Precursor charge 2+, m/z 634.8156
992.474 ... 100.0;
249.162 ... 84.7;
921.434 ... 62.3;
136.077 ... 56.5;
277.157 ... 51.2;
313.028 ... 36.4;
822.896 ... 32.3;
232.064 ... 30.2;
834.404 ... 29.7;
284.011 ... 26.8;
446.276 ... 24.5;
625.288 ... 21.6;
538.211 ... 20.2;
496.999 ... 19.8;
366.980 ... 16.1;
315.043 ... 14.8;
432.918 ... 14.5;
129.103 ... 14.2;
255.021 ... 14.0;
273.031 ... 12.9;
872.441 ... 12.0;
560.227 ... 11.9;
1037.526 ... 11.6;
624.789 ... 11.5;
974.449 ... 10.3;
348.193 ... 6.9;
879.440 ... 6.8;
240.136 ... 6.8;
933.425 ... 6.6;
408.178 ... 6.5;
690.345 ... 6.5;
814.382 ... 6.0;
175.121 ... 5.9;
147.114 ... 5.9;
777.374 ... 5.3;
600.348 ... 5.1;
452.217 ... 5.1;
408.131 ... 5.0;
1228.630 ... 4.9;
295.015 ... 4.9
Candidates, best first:
1) LYASGSEDGTLR | firm
Calculated mass: 1267.6044 Da; Error: +9.6 ppm; Share of listed intensity explained: 54%; Backbone bonds with an ion: 7 of 11; Source protein: Serine-threonine kinase receptor-associated protein (STRAP, Q9Y3F4); Precursor neutral mass: 1267.617 Da; Residues whose order the peaks leave open: L1-Y2, E7-D8, G9-L11
Matched peaks: 175.121 (y1) | 446.276 (y4) | 690.345 (y6) | 777.374 (y7) | 834.404 (y8) | 921.434 (y9) | 992.474 (y10) | 277.157 (b2) | 348.193 (b3) | 452.217 (y9-18^2+) | 974.449 (y10-18) | 249.162 (a2) | 136.077 (imm(Y))

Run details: organism=Homo sapiens. The method of fragmentation was HCD.